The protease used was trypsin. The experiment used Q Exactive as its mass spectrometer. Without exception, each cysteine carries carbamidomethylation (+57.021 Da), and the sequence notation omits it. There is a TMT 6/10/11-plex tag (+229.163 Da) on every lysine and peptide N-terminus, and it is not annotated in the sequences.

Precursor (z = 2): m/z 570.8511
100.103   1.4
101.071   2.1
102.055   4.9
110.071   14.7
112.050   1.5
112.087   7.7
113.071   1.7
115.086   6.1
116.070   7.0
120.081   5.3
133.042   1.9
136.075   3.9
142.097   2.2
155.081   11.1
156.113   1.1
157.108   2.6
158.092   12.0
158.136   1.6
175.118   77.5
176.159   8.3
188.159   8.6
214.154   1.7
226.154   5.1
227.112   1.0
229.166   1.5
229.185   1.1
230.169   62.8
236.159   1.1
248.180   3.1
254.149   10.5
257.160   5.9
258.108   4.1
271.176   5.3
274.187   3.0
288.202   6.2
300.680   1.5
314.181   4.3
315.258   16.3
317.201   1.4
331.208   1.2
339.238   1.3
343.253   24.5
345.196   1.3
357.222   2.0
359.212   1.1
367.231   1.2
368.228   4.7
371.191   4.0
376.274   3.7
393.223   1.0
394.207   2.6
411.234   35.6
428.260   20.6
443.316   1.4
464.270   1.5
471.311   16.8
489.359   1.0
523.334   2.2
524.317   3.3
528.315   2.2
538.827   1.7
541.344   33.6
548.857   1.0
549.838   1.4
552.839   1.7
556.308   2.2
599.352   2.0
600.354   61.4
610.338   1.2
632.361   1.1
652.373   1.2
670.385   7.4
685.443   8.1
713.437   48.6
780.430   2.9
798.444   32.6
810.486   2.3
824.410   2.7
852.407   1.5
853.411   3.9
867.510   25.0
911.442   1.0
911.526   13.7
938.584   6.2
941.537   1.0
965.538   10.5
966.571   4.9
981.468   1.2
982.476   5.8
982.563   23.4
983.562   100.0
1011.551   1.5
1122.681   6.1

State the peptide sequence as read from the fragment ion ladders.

Precursor m/z 570.8511 at 2+ works out to 1139.688 Da neutral mass.

y ions read from the C-terminal end; the starting point is water plus a proton (19.018):
y1 175.118: +156.100 = R
y2 274.187: +99.069 = V
y3 331.208: +57.021 = G
y4 428.260: +97.052 = P
y5 541.344: +113.084 = L/I
y6 670.385: +129.041 = E
y7 798.444: +128.059 = Q
What remains between the final y ion and the whole peptide (MH+)? 342.25 = L/I with the terminal +229.16

Starting from a proton (1.007), the b series reads from the N-terminus:
b1 343.253: +342.246 = L/I with the terminal +229.16
b2 471.311: +128.058 = Q
b3 600.354: +129.043 = E
b4 713.437: +113.083 = L/I
b5 810.486: +97.049 = P
b6 867.510: +57.024 = G
b7 966.571: +99.061 = V
Last b ion to whole peptide (MH+, less water): 156.11 = R

The peptide comes out as IQELPGVR, calculated mass 1139.687 Da. The steps do not tell L from I, so the letters chosen there are not shown by the ladders.

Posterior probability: 0.99
Assignments: {"y1": 175.118, "intact tag": 230.169, "b3": 600.354, "b4": 713.437, "y4-NH3": 411.234, "y5": 541.344, "y7": 798.444, "b6": 867.510, "b1": 343.253, "y4": 428.260, "b2": 471.311, "a1": 315.258, "y1-NH3": 158.092, "int(PG)": 155.081, "int(PGV)": 254.149, "a4": 685.443, "imm R-NH3": 112.087, "y6": 670.385, "a7": 938.584, "y2-NH3": 257.160, "y5^2": 271.176, "b7": 966.571, "imm E": 102.055, "y3-NH3": 314.181, "int(QE)": 258.108, "int(QEL)": 371.191, "y5-NH3": 524.317, "y2": 274.187, "y7-H2O": 780.430, "y1-H2O": 157.108, "b5": 810.486, "imm Q": 101.071, "a2": 443.316, "y3": 331.208, "int(LPGV)": 367.231, "y6-H2O": 652.373}